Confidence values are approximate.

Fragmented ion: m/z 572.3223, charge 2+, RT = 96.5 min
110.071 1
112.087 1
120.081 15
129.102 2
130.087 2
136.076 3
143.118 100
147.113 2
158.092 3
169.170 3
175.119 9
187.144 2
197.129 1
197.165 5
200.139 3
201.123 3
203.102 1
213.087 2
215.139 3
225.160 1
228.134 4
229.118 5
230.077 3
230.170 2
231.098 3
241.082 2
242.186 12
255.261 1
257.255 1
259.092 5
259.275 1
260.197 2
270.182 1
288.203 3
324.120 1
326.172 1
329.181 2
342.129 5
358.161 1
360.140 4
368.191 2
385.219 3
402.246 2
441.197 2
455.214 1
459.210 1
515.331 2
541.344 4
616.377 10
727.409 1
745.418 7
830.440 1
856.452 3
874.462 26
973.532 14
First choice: (cam)-IVEETLNLR
Estimated confidence: very likely
Not ruled out: none
Mods: carbamidomethylation on the N-terminus; Mass error: +0.4 ppm; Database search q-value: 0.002; Measured neutral mass: 1142.630 Da; Order not fixed by the main ion series: none
Fragment matches: 143.118 (a1); 874.462 (y7); 973.532 (y8); 242.186 (a2); 616.377 (y5); 175.119 (y1); 745.418 (y6); 342.129 (internal-EET-H2O); 259.092 (internal-EE); 229.118 (internal-VE); 360.140 (internal-EET); 228.134 (internal-LN); 215.139 (internal-TL); 288.203 (y2); 231.098 (internal-ET); 385.219 (y3-NH3); 201.123 (internal-VE-CO); 200.139 (internal-LN-CO); 158.092 (y1-NH3); 515.331 (y4); 241.082 (internal-EE-H2O); 402.246 (y3); 329.181 (internal-TLN); 187.144 (internal-TL-CO); 213.087 (internal-ET-H2O); 358.161 (internal-VEE); 727.409 (y6-H2O); 459.210 (internal-VEET); 270.182 (b2); 197.129 (internal-TL-H2O); 203.102 (internal-ET-CO); 112.087 (immonium R-NH3)

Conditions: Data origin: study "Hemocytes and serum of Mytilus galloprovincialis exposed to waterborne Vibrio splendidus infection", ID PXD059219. Organism: Mytilus galloprovincialis. The sample: run type: fraction series; material: hemocytes; tmt mix: 5 control and 5 Vibrio splendidus infected pools; fraction: high pH fraction 1. Digest: trypsin. These spectra were measured on LTQ Orbitrap Elite.